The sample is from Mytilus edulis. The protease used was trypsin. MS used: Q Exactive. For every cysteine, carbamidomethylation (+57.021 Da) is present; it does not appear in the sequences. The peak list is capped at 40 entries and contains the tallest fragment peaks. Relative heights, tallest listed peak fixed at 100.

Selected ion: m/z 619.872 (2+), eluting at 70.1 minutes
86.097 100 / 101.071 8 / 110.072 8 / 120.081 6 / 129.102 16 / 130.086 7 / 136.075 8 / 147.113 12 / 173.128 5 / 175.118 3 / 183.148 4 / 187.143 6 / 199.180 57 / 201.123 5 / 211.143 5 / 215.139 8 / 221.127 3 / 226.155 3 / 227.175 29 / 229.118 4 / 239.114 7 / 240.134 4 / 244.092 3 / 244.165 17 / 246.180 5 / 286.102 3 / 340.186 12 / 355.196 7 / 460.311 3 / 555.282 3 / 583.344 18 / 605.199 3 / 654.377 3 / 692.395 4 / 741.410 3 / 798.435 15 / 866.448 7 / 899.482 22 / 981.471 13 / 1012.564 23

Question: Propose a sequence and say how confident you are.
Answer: IILTGSAPIEPK
Probability: 99%
Other possibilities: none in contention

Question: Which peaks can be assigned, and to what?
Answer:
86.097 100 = imm(L/I) / 101.071 8 = unknown / 110.072 8 = unknown / 120.081 6 = unknown / 129.102 16 = y1-H2O / 130.086 7 = y1-NH3 / 136.075 8 = unknown / 147.113 12 = y1 / 173.128 5 = unknown / 175.118 3 = unknown / 183.148 4 = PI-CO internal / 187.143 6 = LT-CO internal / 199.180 57 = a2 / 201.123 5 = unknown / 211.143 5 = PI internal / 215.139 8 = LT internal / 221.127 3 = unknown / 226.155 3 = y2-H2O / 227.175 29 = b2 / 229.118 4 = unknown / 239.114 7 = unknown / 240.134 4 = unknown / 244.092 3 = unknown / 244.165 17 = y2 / 246.180 5 = unknown / 286.102 3 = unknown / 340.186 12 = PIE internal / 355.196 7 = y3-H2O / 460.311 3 = unknown / 555.282 3 = unknown / 583.344 18 = y5 / 605.199 3 = unknown / 654.377 3 = y6 / 692.395 4 = unknown / 741.410 3 = y7 / 798.435 15 = y8 / 866.448 7 = unknown / 899.482 22 = y9 / 981.471 13 = unknown / 1012.564 23 = y10

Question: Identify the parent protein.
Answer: Long-chain-fatty-acid--CoA ligase (MEDL_50360, A0A8S3U202), residues 414 to 425.